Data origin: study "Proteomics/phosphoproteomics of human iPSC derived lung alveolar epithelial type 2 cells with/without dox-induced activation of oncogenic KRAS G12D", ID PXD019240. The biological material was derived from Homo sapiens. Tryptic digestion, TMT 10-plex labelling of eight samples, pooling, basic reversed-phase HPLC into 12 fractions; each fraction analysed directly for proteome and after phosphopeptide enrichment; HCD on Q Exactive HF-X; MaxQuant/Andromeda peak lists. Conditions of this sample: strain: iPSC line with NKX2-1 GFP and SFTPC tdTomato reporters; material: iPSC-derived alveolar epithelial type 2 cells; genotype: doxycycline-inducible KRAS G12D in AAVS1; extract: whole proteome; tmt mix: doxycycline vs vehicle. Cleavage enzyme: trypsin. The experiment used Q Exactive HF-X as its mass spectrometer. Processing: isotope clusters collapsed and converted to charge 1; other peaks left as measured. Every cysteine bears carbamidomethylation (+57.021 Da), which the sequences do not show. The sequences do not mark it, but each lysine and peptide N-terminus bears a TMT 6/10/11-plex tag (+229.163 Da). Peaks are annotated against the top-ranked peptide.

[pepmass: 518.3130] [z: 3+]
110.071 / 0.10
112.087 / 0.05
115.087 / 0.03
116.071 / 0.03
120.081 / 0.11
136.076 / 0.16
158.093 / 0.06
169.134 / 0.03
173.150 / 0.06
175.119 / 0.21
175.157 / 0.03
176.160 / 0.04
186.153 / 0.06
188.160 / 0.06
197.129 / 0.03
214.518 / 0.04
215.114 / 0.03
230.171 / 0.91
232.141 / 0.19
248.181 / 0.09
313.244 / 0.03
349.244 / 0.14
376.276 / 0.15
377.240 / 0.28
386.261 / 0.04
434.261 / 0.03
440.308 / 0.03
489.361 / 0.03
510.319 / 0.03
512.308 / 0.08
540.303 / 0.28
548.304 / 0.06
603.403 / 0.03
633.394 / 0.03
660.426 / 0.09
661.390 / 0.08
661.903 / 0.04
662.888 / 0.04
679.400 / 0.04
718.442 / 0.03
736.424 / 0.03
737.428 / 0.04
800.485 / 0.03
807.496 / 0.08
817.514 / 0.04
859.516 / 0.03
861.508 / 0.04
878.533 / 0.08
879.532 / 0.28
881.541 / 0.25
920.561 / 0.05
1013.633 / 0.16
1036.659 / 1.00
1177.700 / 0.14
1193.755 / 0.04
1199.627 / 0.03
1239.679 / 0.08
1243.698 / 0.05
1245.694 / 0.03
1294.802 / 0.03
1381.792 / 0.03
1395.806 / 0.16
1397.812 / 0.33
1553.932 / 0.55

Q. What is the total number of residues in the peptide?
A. Residues: 9.

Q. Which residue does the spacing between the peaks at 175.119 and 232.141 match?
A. The residue matching the gap of 57.022 is glycine (G), residue mass 57.021.

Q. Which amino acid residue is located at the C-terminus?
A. It is arginine (R).

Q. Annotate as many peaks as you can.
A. {"175.12": "y1", "232.14": "y2", "718.44": "y4", "817.51": "y5", "1013.63": "y7", "377.24": "b1", "540.30": "b2", "736.42": "b4", "158.09": "y1-NH3", "215.11": "y2-NH3", "800.49": "y5-NH3", "349.24": "a1", "512.31": "parent-H2O^3", "112.09": "imm R-NH3", "120.08": "imm F", "136.08": "imm Y", "230.17": "whole tag"}

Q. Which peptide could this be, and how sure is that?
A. FYPVVKEGR
How sure: almost certain, 99%

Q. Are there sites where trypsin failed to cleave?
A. Missed after K6; count 1.

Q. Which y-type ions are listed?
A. y1, y2, y4, y5 and y7.

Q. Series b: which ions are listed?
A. b1, b2 and b4.